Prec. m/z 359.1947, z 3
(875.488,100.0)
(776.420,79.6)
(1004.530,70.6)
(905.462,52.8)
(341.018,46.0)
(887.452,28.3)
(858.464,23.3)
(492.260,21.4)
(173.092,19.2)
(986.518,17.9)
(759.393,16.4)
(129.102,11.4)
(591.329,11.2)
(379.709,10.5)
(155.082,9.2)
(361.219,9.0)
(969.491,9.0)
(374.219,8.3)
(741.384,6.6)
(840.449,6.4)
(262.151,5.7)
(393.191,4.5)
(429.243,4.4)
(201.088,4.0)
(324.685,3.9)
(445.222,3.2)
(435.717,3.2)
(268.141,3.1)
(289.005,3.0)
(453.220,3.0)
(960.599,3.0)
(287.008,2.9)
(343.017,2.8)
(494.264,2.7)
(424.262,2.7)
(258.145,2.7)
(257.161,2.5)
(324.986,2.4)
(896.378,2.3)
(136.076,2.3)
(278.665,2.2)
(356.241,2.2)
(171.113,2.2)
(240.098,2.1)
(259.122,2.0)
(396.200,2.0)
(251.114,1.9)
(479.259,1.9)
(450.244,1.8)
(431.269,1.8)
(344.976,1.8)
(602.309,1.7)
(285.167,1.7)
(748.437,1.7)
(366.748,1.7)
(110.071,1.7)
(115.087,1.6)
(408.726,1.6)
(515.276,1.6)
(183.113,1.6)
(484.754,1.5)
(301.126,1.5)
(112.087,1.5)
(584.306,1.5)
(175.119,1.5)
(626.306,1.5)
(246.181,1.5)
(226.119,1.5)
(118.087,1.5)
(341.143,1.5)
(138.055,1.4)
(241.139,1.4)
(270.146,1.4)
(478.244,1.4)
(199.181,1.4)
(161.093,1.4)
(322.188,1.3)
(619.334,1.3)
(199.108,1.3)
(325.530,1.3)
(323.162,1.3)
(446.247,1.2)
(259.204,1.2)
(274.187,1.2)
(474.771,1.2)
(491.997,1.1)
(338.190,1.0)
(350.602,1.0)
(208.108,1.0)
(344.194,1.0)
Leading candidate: AEQRVMSRV (confidence 99%)
Modifications: none; Molecular formula: C43H78N16O14S; Precursor mass error: +1.7 ppm; Intensity explained: 43%; Bonds covered: 8 of 8; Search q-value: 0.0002; Protein: SUN domain-containing protein 2 (SUN2, Q9UH99)
Annotation:
imm R-NH3	112.087
y1	118.087
a2	173.092
b2	201.088
y2-NH3	257.161
y2	274.187
internal QR	285.167
y3-NH3	344.194
y3	361.219
y6^2	374.219
y7-H2O^2	429.243
y4	492.260
internal QRVM	515.276
y5	591.329
y7-NH3	858.464
y7	875.488
y8-H2O	986.518
y8	1004.530

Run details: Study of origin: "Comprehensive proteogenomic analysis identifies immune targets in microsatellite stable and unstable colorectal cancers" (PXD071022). Biological source: Homo sapiens. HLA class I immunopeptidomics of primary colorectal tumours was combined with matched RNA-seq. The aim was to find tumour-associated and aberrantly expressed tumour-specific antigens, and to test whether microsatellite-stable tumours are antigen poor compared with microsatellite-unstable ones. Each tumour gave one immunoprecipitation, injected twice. The sample: material: primary tumor tissue (large intestine); clinical group: mucinous adenocarcinoma; extract: HLA class I peptides (W6/32 immunoprecipitation). No digest: the peptides were measured without adding a protease. The instrument used was Orbitrap Ascend.